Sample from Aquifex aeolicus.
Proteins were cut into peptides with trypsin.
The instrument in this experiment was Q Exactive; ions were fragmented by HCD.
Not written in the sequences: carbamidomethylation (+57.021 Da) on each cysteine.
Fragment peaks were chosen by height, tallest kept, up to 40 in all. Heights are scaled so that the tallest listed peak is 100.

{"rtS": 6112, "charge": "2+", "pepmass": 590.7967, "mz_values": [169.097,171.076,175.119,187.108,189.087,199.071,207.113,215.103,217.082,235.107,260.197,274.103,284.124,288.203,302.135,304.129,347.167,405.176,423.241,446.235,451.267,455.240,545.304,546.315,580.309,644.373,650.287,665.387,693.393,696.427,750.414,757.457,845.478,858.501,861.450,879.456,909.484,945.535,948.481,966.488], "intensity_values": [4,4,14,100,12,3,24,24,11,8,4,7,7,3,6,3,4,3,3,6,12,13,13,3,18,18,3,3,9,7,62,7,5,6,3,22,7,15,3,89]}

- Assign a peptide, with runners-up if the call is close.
  DVSEGLEYIR
ID confidence: 0.99
Next best: n/a

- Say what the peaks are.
  y1 = 175.12, y2 = 288.20, y3 = 451.27, y4 = 580.31, y5 = 693.39, y6 = 750.41, y7 = 879.46, y8 = 966.49, b2 = 215.10, b3 = 302.14, y7-H2O = 861.45, y8-H2O = 948.48, b3-H2O = 284.12, a2 = 187.11, SE-CO internal = 189.09, SE-H2O internal = 199.07, SE internal = 217.08, SEG internal = 274.10

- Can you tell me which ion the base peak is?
  The m/z 187.108 peak is a2, meaning the first 2 residues (DV), charge 1+, minus CO.

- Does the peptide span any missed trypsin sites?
  None.

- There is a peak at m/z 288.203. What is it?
  Assignment for m/z 288.203: y2, i.e. the last 2 residues (IR), charge 1+.

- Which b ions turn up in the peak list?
  b2 and b3.